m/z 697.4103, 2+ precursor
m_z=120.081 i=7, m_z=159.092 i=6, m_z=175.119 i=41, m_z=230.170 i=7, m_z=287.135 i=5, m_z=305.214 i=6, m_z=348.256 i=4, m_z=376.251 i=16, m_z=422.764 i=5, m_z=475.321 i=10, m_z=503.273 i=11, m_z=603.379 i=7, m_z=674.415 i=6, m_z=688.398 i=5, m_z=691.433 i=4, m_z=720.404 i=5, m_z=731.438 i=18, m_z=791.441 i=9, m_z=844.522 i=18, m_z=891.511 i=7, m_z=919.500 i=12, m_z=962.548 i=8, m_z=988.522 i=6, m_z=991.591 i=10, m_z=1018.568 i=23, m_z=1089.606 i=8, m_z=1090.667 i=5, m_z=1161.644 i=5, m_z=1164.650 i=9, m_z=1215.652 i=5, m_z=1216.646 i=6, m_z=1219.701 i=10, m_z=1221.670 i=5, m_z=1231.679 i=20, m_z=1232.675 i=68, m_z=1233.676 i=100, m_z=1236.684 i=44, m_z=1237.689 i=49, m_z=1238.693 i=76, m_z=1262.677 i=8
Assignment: [TMTpro]-AVQAGIFVER - high
Elemental formula: C57[13C]7H105N15[15N]2O17
Precursor error: +0.8 ppm
Matched intensity: 31%
Bond coverage: 9 of 9
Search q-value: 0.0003
Neutral mass: 1392.806 Da
Order not shown by the fragments: none
Peak labels:
- 175.119: y1
- 720.404: y6
- 791.441: y7
- 919.500: y8
- 1018.568: y9
- 376.251: b1
- 475.321: b2
- 603.379: b3
- 674.415: b4
- 731.438: b5
- 844.522: b6
- 991.591: b7
- 1090.667: b8
- 1219.701: b9
- 287.135: y2-NH3
- 348.256: a1
- 120.081: F immonium
- 305.214: intact tag

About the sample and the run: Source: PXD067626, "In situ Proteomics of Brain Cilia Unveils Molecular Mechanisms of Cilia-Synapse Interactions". The origin of the sample is Mus musculus. Conditions of this sample: extract: streptavidin-enriched biotinylated proteins; fraction: fraction 6. enzyme=trypsin. Fragmentation mode: HCD.